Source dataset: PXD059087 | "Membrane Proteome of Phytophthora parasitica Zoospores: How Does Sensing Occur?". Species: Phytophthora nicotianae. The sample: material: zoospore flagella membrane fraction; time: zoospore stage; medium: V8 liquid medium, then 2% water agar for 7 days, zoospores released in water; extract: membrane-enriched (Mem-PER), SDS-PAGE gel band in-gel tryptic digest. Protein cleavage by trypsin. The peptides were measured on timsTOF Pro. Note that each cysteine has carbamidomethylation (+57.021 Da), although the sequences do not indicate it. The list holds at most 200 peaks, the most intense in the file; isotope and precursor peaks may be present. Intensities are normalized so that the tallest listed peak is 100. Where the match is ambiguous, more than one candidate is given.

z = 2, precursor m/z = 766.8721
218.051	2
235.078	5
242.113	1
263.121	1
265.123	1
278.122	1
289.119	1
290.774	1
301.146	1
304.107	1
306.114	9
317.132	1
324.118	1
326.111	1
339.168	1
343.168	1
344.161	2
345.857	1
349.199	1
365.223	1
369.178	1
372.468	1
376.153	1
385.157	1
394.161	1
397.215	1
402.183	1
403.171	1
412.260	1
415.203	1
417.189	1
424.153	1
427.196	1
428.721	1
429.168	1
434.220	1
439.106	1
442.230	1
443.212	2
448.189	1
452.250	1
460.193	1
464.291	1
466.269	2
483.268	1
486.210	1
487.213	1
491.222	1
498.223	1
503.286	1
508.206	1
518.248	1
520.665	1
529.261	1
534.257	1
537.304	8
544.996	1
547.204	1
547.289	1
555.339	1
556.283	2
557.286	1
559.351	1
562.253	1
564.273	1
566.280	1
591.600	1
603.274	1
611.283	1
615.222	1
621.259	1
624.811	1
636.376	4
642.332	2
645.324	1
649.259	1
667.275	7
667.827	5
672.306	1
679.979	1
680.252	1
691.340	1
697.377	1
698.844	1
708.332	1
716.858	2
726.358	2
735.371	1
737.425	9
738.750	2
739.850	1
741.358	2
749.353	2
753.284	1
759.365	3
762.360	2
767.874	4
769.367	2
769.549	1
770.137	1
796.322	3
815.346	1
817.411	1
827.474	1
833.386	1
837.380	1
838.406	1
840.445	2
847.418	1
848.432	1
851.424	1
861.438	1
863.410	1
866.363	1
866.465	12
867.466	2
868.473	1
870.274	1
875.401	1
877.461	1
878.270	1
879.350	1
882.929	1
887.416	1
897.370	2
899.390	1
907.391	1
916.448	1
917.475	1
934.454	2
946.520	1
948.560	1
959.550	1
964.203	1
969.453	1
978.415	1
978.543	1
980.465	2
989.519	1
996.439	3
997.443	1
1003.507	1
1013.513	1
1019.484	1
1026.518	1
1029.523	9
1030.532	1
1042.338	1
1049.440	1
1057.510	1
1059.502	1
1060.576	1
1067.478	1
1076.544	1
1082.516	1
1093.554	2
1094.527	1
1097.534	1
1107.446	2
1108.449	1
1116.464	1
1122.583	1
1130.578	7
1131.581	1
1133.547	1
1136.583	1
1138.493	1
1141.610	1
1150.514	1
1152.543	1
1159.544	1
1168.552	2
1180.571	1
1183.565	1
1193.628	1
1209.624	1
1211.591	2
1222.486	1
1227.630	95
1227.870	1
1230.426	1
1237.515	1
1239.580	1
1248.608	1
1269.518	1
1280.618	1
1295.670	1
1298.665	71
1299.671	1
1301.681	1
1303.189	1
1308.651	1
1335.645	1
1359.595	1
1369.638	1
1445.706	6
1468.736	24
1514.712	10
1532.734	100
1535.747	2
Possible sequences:
  SM[+15.9949]APTYETVATAFK	very strong, 99%
Mass error: +4.4 ppm
Share of listed intensity explained: 67%
Bonds covered: 11 of 13
Order not fixed by the main ion series: A12-K14
Fragment annotation:
* 365.223 = y3
* 466.269 = y4
* 537.304 = y5
* 636.376 = y6
* 737.425 = y7
* 866.465 = y8
* 1029.523 = y9
* 1130.578 = y10
* 1227.630 = y11
* 1298.665 = y12
* 1445.706 = y13
* 235.078 = b2
* 306.114 = b3
* 403.171 = b4
* 667.275 = b6
* 796.322 = b7
* 897.370 = b8
* 996.439 = b9
* 1067.478 = b10
* 1209.624 = y11-H2O
* 242.113 = b3-CH4SO
* 339.168 = b4-CH4SO
* 385.157 = b4-H2O
* 486.210 = b5-H2O
* 649.259 = b6-H2O
* 879.350 = b8-H2O
* 978.415 = b9-H2O
* 1150.514 = b11-H2O
* 278.122 = a3
* 1532.734 = precursor
* 376.153 = int(TYE-H2O)
* 394.161 = int(TYE)
* 867.466 = y8 iso1
* 868.473 = y8 iso2
* 997.443 = b9 iso1
* 1030.532 = y9 iso1
* 1131.581 = y10 iso1
* 1299.671 = y12 iso1